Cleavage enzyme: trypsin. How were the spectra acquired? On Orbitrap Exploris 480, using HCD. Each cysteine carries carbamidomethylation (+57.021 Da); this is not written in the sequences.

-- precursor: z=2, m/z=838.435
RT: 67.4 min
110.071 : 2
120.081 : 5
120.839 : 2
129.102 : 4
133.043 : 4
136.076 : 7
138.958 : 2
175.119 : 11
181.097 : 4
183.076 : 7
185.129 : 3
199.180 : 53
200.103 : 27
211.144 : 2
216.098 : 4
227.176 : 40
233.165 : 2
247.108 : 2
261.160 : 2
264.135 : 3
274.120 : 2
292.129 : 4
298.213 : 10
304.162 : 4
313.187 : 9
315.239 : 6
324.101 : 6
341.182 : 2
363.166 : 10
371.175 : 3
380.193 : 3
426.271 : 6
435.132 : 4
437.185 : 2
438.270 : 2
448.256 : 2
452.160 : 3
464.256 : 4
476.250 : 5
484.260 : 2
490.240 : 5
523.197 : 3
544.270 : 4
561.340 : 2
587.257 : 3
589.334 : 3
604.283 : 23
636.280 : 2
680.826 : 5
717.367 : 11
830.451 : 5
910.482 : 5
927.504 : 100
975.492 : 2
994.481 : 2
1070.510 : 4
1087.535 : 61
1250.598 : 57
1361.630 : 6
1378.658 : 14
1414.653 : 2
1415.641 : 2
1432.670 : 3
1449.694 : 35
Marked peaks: 133.043 (imm(C(cam))), 136.076 (imm(Y)), 175.119 (y1), 185.129 (int IA), 199.180 (a2), 200.103 (int AQ), 211.144 (int PL), 227.176 (b2), 264.135 (int QY-CO), 292.129 (int QY), 298.213 (b3), 304.162 (y2), 313.187 (int IAQ), 324.101 (int YC), 363.166 (int AQY), 371.175 (int CPL), 426.271 (b4), 438.270 (int PLIN), 452.160 (int QYC), 464.256 (y7++), 476.250 (int IAQY), 484.260 (int CPLI), 490.240 (y3), 523.197 (int AQYC), 544.270 (y8++), 561.340 (a5), 587.257 (y4-NH3), 589.334 (b5), 604.283 (y4), 680.826 (y10-H2O++), 717.367 (y5), 830.451 (y6), 910.482 (y7-NH3), 927.504 (y7), 1070.510 (y8-NH3), 1087.535 (y8), 1250.598 (y9), 1361.630 (y10-NH3), 1378.658 (y10), 1432.670 (y11-NH3), 1449.694 (y11)
Best candidate: IIAQYCPLINWER (99%)
Mods: only the fixed ones; Formula: C77H118N20O20S; Calculated mass: 1674.8552 Da; Matched intensity: 89%; Bonds covered: 11 of 12; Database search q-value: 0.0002; Precursor neutral mass: 1674.855 Da